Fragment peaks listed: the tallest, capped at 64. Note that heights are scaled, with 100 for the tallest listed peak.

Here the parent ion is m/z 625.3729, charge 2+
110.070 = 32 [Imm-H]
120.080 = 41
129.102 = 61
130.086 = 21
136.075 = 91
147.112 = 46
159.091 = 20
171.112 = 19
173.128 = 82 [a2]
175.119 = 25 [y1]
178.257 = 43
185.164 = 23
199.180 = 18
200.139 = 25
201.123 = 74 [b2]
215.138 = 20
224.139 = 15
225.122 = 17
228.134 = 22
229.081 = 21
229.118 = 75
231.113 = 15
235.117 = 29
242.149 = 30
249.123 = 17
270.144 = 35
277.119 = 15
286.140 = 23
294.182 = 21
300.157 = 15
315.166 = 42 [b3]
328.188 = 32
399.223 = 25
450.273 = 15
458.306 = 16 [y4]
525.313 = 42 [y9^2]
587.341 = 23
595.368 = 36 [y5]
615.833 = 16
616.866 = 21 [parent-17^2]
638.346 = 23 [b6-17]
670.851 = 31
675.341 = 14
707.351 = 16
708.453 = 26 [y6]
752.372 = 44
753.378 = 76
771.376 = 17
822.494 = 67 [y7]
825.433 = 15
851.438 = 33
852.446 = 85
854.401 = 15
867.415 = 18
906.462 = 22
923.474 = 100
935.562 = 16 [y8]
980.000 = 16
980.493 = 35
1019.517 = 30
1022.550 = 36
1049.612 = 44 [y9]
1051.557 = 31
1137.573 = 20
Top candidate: SINLNLHLVAR (confident, 99%)
Mods: none
Precursor mass error: +0.8 ppm
Intensity explained: 26%
Cleavages seen: 7 of 10
Measured neutral mass: 1248.731 Da
Residues the ladder does not order: S1-I2, L8-A10

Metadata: Recorded for this sample: organism: Saccharomyces cerevisiae. Enzymatic digestion was performed using trypsin. Frag. method: HCD.